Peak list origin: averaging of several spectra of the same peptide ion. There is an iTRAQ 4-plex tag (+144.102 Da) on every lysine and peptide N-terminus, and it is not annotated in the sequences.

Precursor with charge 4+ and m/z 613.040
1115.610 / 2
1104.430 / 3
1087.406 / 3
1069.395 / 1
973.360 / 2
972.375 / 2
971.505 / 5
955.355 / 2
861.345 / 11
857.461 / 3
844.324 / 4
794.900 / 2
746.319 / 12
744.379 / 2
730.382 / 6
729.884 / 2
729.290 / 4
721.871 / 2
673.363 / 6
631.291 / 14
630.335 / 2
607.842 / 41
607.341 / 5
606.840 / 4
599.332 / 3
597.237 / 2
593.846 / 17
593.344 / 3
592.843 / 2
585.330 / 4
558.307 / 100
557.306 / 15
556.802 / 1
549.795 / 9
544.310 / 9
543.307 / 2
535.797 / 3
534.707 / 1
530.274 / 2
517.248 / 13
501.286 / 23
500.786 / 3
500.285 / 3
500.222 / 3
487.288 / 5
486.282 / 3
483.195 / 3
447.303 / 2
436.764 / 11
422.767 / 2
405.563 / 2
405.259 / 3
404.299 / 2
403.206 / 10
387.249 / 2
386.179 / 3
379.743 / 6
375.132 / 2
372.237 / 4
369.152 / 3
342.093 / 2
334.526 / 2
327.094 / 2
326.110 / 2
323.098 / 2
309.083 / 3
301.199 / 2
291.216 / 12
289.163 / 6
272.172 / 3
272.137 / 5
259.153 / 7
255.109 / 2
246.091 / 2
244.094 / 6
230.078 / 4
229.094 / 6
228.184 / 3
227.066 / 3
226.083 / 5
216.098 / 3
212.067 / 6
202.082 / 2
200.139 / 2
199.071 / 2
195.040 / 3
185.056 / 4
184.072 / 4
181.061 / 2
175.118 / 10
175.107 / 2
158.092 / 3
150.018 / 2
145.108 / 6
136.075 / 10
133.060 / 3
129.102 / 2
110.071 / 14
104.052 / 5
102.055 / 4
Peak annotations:
| m/z | ion |
|---|---|
| 175.118 | y(1) +R |
| 289.163 | y(2) +N |
| 403.206 | y(3) +N |
| 517.248 | y(4) +N |
| 631.291 | y(5) +N |
| 746.319 | y(6) +D |
| 861.345 | y(7) +D |
| 1104.430 | y(9) +NE |
| 259.153 | b(1) +N |
| 372.237 | b(2) +I |
| 486.282 | b(3) +N |
| 379.743 | b(4)^2 +K |
| 436.764 | b(5)^2 +N |
| 501.286 | b(6)^2 +E |
| 1115.610 | b(7) +N |
| 558.307 | b(7)^2 |
| 607.842 | b(8)^2 +V |
| 673.363 | b(9)^2 +M |
| 730.382 | b(10)^2 +N |
| 794.900 | b(11)^2 +E |
| 158.092 | y(1)-17 |
| 272.137 | y(2)-17 |
| 386.179 | y(3)-17 |
| 500.222 | y(4)-17 |
| 729.290 | y(6)-17 |
| 844.324 | y(7)-17 |
| 972.375 | y(8)-18 |
| 973.360 | y(8)-17 |
| 1087.406 | y(9)-17 |
| 549.795 | b(7)-17^2 |
| 599.332 | b(8)-17^2 |
| 721.871 | b(10)-17^2 |
| 202.082 | DN-28 internal |
| 216.098 | NE-28 internal |
| 226.083 | NE-18 internal |
| 229.094 | NN internal |
| 230.078 | DN internal |
| 244.094 | NE internal |
| 246.091 | MN internal |
| 375.132 | MNE internal |
| 387.249 | NK internal |
| 630.335 | NKNE internal |
| 102.055 | imm E |
| 104.052 | imm M |
| 145.108 | whole tag |
Possible sequences:
#1 NINKNENVMNEDDNNNNR (0.99)
Calculated mass: 2448.1291 Da
Intensity explained: 65%
Backbone bonds with an ion: 17 of 17

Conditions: The sample derives from Plasmodium falciparum. Precursors were fragmented using HCD.